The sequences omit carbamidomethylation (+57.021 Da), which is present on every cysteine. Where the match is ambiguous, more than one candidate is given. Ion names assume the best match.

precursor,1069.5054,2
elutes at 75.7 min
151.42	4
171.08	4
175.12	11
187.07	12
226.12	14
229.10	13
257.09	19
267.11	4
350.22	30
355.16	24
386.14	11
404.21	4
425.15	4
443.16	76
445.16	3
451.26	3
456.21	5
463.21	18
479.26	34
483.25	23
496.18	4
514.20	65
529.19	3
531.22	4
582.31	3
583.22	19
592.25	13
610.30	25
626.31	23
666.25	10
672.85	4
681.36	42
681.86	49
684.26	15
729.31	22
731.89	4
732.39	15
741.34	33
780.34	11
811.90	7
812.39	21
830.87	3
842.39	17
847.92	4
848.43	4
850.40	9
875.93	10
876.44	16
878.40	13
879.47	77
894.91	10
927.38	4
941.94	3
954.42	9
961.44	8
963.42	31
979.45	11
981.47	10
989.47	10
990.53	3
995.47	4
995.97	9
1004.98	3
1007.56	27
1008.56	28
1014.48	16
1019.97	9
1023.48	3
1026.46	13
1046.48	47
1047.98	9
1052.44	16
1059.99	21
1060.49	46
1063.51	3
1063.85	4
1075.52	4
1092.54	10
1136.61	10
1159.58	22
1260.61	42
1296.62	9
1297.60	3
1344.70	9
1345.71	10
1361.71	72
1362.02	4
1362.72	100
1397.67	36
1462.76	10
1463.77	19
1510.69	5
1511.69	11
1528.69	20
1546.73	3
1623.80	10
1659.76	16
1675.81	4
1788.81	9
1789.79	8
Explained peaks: 1046.48 [y8]; 1060.49 [precursor-H2O 2+]; 1260.61 [y10]; 1397.67 [y11]; 479.26 [b4]; 741.34 [b6]; 963.42 [y15 2+]; 350.22 [b3]; 610.30 [b5]; 1159.58 [y9]; 729.31 [y5]; 463.21 [y3]; 842.39 [y6]; 1659.76 [y13]; 878.40 [b7]; 592.25 [y4]; 175.12 [y1]; 1511.69 [y12-NH3]; 979.45 [b8]; 1092.54 [b9]; 894.91 [y14 2+]; 989.47 [y7]; 850.40 [a7]; 954.42 [y15-H2O 2+]; 1296.62 [b11]; 1019.97 [y16 2+]; 1788.81 [y14]; 961.44 [b8-H2O]; 1510.69 [y12-H2O]; 1675.81 [b14]; 529.19 [HEMM internal]; 582.31 [a5]; 451.26 [a4]
Call: VLHEMMHTLGFLHEQCR, very high
Formula: C92H144N28O25S3 | Precursor error: -2.7 ppm | Cleavages seen: 15 of 16 | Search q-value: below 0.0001 | From protein: Metalloendopeptidase (NEMVEDRAFT_v1g81511, A7RH19) | Organism: Nematostella vectensis | Precursor neutral mass: 2136.996 Da | Residues whose order the peaks leave open: Q15-C16

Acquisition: The origin of the sample is Nematostella vectensis. Proteins were cut into peptides with trypsin. Spectra were recorded on Q Exactive using HCD fragmentation.